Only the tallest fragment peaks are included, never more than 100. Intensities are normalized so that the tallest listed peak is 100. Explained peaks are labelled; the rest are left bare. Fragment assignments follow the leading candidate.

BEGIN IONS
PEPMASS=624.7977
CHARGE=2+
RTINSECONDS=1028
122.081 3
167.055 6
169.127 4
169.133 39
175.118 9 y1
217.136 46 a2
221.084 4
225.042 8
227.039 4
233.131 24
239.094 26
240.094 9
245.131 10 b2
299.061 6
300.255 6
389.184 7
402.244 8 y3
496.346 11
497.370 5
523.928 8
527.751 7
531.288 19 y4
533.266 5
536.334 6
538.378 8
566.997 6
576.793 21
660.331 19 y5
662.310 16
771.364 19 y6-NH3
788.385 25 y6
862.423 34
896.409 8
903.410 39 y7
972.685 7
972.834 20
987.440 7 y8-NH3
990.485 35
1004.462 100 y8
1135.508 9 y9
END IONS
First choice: LMTDQEEQVR
Estimated confidence: firm, 99%
Formula: C50H85N15O20S
Error: -0.6 ppm
Share of listed intensity explained: 47%
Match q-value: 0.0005
From protein: 26S proteasome regulatory subunit (SS50377_13768, V6LZD4)
Protein positions: 657-666
Organism: Spironucleus salmonicida
Observed mass: 1247.581 Da
Order taken from the database: Q8-V9

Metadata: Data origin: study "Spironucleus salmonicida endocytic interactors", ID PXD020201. The sample was obtained from Spironucleus salmonicida. Conditions of this sample: extract: native anti-HA co-immunoprecipitation eluate. The digestion used trypsin. The instrument in this experiment was Orbitrap Fusion Lumos.